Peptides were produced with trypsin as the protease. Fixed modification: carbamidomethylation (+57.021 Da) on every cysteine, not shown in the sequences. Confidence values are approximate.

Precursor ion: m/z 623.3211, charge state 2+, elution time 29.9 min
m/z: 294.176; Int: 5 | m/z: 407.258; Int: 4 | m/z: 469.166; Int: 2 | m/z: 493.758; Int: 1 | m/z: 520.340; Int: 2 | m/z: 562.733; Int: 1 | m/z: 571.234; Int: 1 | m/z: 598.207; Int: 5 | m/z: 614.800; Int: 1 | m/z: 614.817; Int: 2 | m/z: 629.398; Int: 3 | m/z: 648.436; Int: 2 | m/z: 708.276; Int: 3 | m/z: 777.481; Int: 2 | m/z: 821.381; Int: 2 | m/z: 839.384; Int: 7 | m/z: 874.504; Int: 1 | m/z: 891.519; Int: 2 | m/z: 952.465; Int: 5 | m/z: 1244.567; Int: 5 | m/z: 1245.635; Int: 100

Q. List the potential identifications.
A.
* (pyro)-QGGENEKLIFK [high]

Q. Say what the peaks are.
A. y2 294.18, y3 407.26, b5 469.17, y4 520.34, b6 598.21, p-17(2+) 614.82, y5 648.44, b7-18 708.28, y6 777.48, b8-18 821.38, b8 839.38, y7-17 874.50, y7 891.52, b9 952.47, p 1245.64

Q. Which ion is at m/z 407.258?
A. The signal at m/z 407.258 is annotated y3: the last 3 residues (IFK), charge 1+.

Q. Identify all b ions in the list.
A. b5, b6, b8 and b9.

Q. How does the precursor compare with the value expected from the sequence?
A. Against the calculated m/z of 623.3273, the error is -10.0 ppm.